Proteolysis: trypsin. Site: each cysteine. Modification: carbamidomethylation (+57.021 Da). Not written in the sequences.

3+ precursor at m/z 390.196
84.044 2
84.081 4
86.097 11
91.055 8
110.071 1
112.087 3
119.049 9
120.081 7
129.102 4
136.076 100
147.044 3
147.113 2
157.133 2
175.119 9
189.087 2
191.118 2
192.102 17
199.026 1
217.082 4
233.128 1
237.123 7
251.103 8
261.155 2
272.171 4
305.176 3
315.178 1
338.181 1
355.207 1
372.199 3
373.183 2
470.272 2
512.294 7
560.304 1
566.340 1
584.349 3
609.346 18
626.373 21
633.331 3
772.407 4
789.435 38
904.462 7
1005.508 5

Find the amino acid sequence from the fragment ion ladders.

The neutral mass of the precursor (m/z 390.196, 3+) is 1167.566 Da.

Start at 19.018 (water plus a proton) and follow the y series from the C-terminus:
y1 175.119: +156.101 = R
y2 272.171: +97.052 = P
y? 626.373: +354.202 = residues not identified by this step
y? 789.435: +163.062 = Y
y? 904.462: +115.027 = D
y? 1005.508: +101.046 = T
From the last y ion up to MH+: 163.07 = Y

The steps fix YTDY[354.202]PR, where a mass stands for residues that they leave open.

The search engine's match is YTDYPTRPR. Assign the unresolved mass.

PTR accounts for the 354.202 gap (calc. 354.202).
The whole peptide comes to 1167.567 Da, against 1167.566 measured.

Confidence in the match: 0.99
What each peak is: 136.076 -> Imm-Y, 789.435 -> y6, 626.373 -> y5, 609.346 -> y5-17, 175.119 -> y1, 904.462 -> y7, 237.123 -> a2, 512.294 -> y4-17, 1005.508 -> y8, 217.082 -> internal-TD, 772.407 -> y6-17, 272.171 -> y2, 305.176 -> y5-17^2, 112.087 -> Imm-R-17, 189.087 -> internal-TD-28, 355.207 -> internal-PTR